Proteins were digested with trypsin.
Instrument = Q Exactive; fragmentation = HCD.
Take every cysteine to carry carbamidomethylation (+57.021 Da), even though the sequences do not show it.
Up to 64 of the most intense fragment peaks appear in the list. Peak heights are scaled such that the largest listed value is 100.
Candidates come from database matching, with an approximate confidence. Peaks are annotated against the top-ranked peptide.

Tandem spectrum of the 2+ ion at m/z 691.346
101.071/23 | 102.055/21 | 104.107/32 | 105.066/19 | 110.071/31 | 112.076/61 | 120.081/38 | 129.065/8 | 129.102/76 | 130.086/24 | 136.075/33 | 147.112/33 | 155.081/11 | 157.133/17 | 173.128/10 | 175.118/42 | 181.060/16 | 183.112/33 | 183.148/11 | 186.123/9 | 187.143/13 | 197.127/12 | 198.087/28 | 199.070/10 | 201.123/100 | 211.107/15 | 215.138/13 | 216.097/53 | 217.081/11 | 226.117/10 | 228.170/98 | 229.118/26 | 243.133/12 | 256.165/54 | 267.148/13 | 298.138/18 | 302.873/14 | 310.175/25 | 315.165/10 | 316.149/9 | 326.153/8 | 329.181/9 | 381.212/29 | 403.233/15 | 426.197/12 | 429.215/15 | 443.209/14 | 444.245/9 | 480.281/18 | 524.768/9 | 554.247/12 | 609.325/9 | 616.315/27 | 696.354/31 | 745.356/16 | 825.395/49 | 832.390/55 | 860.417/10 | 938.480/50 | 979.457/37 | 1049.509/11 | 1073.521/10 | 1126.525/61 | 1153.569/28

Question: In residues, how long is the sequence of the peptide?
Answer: The peptide has 12 residues.

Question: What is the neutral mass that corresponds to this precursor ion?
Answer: Applying (m/z − 1.00728) × 2 yields 1380.677 Da.

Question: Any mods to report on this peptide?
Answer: Yes, as follows: deamidation on Q6.

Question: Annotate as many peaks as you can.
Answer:
y1 +K	147.11
y2 +Y	310.18
y3 +A	381.21
y4 +V	480.28
y5 +E	609.33
y6 +S	696.35
y7 +Q(+0.98)	825.40
y8 +L	938.48
y10 +SQ	1153.57
b2 +EV	229.12
b3 +S	316.15
y1-H2O	129.10
y1-NH3	130.09
y9-NH3	1049.51
y9-H2O++	524.77
b2-H2O	211.11
b3-H2O	298.14
b4-H2O	426.20
a1	102.06
a2	201.12
internal VSQ	315.17
internal SQL	329.18
immonium Q	101.07
immonium Y	136.08

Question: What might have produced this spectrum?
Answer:
1. EVSQLQ(+0.98)SEVAYK (prob. 99%)

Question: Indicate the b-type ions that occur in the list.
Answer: b2 and b3.